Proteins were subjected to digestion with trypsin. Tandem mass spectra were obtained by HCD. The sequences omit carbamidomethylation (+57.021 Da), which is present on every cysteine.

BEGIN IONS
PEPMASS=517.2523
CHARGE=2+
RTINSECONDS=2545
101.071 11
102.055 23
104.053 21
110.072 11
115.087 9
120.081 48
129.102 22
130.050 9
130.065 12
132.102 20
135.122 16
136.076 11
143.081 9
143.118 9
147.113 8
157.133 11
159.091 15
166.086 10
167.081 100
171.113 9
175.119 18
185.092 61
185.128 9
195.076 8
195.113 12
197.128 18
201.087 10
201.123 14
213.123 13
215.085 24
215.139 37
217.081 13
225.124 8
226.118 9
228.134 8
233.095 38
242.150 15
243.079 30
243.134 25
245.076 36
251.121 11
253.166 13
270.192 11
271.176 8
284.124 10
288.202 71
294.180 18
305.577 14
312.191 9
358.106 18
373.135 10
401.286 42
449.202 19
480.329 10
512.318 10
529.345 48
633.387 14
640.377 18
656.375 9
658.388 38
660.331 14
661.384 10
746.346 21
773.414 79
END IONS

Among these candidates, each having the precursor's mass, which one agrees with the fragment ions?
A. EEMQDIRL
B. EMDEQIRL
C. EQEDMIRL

Option B, EMDEQIRL.

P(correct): 99%
Fragment assignments: 101.071: imm. Q | 102.055: a1 | 104.053: imm. M | 132.102: y1 | 233.095: a2 | 243.079: b2-H2O | 270.192: y2-H2O | 271.176: y2-NH3 | 288.202: y2 | 358.106: b3-H2O | 373.135: int DEQ | 401.286: y3 | 512.318: y4-NH3 | 529.345: y4 | 640.377: y5-H2O | 658.388: y5 | 773.414: y6